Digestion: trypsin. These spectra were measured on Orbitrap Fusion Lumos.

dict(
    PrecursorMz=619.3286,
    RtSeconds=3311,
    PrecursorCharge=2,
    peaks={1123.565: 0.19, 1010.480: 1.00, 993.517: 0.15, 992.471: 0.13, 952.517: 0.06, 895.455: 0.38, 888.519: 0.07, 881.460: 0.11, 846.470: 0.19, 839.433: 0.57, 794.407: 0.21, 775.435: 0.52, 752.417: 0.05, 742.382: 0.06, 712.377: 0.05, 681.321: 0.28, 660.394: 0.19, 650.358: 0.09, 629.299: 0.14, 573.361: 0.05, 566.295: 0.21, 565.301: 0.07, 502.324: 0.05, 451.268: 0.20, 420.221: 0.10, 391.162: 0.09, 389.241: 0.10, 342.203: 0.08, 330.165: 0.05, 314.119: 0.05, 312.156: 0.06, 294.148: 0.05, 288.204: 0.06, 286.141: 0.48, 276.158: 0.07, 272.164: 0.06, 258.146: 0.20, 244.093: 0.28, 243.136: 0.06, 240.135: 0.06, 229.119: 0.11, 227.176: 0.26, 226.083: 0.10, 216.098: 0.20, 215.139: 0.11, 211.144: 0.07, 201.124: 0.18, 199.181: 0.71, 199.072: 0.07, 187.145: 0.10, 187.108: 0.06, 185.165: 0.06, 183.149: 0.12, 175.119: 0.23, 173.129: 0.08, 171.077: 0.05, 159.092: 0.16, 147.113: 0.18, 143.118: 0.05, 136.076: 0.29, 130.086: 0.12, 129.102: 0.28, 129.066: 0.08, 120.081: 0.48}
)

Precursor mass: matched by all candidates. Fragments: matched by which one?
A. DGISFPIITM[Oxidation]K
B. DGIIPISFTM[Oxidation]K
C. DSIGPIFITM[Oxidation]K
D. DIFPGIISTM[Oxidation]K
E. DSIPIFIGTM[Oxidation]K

B.

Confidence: firm
What each peak is: immonium F (120.081) | y1-H2O (129.102) | y1-NH3 (130.086) | y1 (147.113) | a3 (258.146) | b3 (286.141) | y2 (294.148) | y7^2 (420.221) | y5-CH4SO (565.301) | y5 (629.299) | y6 (742.382) | y7-CH4SO (775.435) | y7 (839.433) | y8-CH4SO (888.519) | y8 (952.517)